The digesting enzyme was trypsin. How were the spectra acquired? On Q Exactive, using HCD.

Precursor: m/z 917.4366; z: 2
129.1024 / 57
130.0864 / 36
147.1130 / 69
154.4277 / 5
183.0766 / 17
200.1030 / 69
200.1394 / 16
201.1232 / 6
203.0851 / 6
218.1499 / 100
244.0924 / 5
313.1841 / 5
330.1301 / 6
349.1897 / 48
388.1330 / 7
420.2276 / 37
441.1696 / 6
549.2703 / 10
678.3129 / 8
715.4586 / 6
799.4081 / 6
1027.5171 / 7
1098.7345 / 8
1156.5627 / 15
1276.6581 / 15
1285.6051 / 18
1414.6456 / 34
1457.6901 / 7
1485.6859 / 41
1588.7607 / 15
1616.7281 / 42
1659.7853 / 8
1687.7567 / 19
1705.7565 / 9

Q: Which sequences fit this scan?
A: AQLEAERQTEEEAMAK
How sure: 0.99

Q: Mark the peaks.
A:
129.1024: y1-H2O
130.0864: y1-NH3
147.1130: y1
183.0766: b2-NH3
200.1030: b2
200.1394: y2-H2O
201.1232: y2-NH3
203.0851: int(AM)
218.1499: y2
313.1841: b3
330.1301: int(EAE)
349.1897: y3
388.1330: int(EEE)
420.2276: y4
549.2703: y5
678.3129: y6
1027.5171: b9
1156.5627: b10
1285.6051: b11
1414.6456: b12
1457.6901: a13
1485.6859: b13
1616.7281: b14
1687.7567: b15

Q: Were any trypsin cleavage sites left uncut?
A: 1 found, after R7.

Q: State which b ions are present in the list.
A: b2, b3, b9, b10, b11, b12, b13, b14 and b15.